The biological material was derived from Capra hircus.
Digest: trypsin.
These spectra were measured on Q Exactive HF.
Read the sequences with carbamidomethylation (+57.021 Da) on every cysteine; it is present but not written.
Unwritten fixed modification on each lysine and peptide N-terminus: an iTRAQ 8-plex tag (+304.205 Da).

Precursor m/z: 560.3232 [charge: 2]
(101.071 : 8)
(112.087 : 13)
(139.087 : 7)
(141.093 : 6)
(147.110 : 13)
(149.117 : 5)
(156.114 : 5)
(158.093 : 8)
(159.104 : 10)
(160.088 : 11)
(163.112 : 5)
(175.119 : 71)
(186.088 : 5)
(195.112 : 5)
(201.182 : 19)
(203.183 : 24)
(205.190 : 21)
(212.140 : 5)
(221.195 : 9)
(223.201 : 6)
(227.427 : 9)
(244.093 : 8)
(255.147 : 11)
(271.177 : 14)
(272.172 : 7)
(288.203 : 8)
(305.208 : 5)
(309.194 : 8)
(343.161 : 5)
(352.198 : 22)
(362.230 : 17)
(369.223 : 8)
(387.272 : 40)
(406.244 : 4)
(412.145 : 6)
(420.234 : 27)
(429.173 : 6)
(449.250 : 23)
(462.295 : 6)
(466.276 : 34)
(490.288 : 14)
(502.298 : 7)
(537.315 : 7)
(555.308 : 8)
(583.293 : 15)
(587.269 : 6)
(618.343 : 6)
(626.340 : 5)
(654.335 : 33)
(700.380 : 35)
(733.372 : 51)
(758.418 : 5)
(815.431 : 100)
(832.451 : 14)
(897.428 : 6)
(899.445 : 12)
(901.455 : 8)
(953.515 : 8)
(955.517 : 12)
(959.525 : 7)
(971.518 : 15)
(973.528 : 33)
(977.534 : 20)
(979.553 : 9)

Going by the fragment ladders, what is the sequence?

The precursor, m/z 560.3232 with charge state 2+, has neutral mass 1118.632 Da.

y ladder, read from the C-terminal end, beginning with water plus a proton (19.018):
y1 175.119: +156.101 = R
y2 288.203: +113.084 = L/I
y3 387.272: +99.069 = V
y4 502.298: +115.026 = D
y6 758.418: +256.120 = perhaps Q + Q
The last y ion falls 361.22 short of MH+, which corresponds to G with the terminal +304.21

With a proton (1.007) as the starting point, the b ladder from the N-terminus reads:
b1 362.230: +361.223 = G with the terminal +304.21
b2 490.288: +128.058 = Q
b3 618.343: +128.055 = Q
b4 733.372: +115.029 = D
b5 832.451: +99.079 = V
Last b -> MH+ - H2O (whole peptide): 269.18 = a gap that fits L/I + R (order open)

Matched to GQQDVLR, 1118.635 Da calc. The ladders do not distinguish L from I.

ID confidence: near certain
Explained peaks:
- immonium Q, 101.071
- immonium R-17, 112.087
- y1-17, 158.093
- y1, 175.119
- y2-17, 271.177
- y2, 288.203
- int(QDV), 343.161
- b1, 362.230
- y3, 387.272
- a2, 462.295
- b2, 490.288
- y4, 502.298
- b3, 618.343
- b4, 733.372
- y6, 758.418
- b5-17, 815.431
- b5, 832.451